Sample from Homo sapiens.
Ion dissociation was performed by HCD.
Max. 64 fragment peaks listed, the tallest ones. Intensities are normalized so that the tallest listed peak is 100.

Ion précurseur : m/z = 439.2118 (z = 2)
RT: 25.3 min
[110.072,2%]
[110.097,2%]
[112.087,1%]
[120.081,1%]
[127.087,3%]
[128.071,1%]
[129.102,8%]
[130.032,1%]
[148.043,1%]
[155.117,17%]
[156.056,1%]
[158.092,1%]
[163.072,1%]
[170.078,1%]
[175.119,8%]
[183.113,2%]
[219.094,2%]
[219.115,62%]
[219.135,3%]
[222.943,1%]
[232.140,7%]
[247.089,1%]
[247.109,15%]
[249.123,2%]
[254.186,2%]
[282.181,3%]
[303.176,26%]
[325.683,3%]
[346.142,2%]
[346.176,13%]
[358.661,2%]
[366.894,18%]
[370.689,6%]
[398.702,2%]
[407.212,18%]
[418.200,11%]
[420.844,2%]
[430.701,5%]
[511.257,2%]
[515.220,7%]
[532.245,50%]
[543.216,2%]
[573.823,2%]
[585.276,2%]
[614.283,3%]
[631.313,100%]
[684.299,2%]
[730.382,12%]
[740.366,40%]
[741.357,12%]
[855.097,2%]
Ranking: {"M[Oxidation]VVNDAGR": 0.99}
Modified residues: oxidation on M1 | Theoretical neutral mass: 876.4124 Da | Precursor error: -3.8 ppm | Matched intensity: 70% | Protein match: Heat shock cognate 71 kDa protein (HSPA8, P11142) | Position in protein: 93-100 | Residues the ladder does not order: none
Labelled peaks:
| m/z | ion |
|---|---|
| 112.087 | imm R-NH3 |
| 158.092 | y1-NH3 |
| 175.119 | y1 |
| 183.113 | b2-CH4SO |
| 219.115 | a2 |
| 232.140 | y2 |
| 247.109 | b2 |
| 282.181 | b3-CH4SO |
| 303.176 | y3 |
| 346.176 | b3 |
| 407.212 | p-CH4SO^2 |
| 418.200 | y4 |
| 430.701 | p-NH3^2 |
| 515.220 | y5-NH3 |
| 532.245 | y5 |
| 614.283 | y6-NH3 |
| 631.313 | y6 |
| 730.382 | y7 |